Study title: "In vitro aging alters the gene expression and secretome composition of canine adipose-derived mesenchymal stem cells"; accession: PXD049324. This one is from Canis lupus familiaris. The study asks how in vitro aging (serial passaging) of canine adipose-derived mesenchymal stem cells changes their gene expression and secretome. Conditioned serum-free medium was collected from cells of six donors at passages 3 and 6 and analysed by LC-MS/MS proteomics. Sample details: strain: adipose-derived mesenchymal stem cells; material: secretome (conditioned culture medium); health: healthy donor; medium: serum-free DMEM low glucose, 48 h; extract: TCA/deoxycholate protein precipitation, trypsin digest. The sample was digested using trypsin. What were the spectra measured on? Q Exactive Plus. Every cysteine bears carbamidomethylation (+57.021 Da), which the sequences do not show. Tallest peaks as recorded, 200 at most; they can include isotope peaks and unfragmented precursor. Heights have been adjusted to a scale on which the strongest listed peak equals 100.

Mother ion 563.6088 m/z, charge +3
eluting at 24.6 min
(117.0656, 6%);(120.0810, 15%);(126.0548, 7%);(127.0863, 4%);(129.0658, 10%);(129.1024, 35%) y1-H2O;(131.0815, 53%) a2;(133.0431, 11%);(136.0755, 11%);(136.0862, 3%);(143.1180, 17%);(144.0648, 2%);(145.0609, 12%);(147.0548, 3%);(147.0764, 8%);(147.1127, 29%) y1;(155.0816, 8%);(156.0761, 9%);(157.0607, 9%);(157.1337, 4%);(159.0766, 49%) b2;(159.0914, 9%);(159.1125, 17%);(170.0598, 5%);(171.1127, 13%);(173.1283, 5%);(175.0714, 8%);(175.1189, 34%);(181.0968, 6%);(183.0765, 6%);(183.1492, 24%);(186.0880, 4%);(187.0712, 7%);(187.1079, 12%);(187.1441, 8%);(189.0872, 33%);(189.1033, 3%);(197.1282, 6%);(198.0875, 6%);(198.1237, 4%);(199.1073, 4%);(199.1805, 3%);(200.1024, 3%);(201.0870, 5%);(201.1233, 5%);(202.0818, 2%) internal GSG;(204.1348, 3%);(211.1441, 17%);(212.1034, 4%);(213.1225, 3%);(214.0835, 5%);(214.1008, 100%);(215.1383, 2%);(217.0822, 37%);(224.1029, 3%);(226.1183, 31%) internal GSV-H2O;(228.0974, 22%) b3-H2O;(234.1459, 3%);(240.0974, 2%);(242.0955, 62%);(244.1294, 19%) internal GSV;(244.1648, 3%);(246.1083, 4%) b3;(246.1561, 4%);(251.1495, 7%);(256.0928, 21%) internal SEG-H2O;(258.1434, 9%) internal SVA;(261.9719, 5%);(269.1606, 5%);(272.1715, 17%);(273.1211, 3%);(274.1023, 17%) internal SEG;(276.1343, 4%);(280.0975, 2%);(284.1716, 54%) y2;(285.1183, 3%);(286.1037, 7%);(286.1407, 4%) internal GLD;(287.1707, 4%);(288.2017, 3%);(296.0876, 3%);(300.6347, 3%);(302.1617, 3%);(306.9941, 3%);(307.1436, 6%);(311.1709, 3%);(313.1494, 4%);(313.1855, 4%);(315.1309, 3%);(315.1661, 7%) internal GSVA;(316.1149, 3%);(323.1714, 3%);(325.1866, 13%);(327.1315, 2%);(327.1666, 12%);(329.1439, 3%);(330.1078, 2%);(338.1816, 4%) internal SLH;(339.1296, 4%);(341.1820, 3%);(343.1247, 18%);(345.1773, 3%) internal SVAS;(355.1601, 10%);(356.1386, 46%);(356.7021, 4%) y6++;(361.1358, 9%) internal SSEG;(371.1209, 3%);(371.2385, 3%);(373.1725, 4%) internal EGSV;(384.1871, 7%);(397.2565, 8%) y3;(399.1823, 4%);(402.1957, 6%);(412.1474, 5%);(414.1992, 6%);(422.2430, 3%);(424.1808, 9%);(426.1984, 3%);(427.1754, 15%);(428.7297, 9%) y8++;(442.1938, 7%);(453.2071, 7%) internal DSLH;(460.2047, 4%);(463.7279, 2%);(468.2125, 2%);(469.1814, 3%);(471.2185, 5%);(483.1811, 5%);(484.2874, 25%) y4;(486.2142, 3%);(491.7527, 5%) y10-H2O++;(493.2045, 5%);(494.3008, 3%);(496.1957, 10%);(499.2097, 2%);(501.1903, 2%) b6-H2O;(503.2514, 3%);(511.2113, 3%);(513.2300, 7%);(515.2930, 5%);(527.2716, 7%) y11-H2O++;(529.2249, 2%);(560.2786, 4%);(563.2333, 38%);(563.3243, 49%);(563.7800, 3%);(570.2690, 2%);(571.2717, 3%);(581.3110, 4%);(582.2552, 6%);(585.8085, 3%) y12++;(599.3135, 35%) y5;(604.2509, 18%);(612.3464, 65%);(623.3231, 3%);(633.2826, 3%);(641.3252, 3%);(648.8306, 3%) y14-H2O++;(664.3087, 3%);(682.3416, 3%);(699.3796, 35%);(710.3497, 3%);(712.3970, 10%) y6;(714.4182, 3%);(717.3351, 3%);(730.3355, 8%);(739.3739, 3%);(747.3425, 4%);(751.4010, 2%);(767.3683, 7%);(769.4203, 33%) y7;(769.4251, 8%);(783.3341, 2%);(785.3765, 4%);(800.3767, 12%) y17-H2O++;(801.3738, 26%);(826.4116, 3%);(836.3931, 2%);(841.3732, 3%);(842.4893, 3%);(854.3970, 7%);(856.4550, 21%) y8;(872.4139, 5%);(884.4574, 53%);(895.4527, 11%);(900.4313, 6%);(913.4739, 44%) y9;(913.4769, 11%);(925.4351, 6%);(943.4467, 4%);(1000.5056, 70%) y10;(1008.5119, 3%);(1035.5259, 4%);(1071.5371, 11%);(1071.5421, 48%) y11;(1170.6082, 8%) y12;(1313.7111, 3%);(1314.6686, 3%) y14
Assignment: ASSEGSVASGSGLDSLHK - very strong, 99%
Monoisotopic mass: 1687.8013 Da
Matched intensity: 34%
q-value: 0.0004
Protein: Actin related protein 2/3 complex subunit 1B (ARPC1B, A0A8C0RL57)
Species: Canis lupus
Stretches of unproven order: A1-S2, G5-S6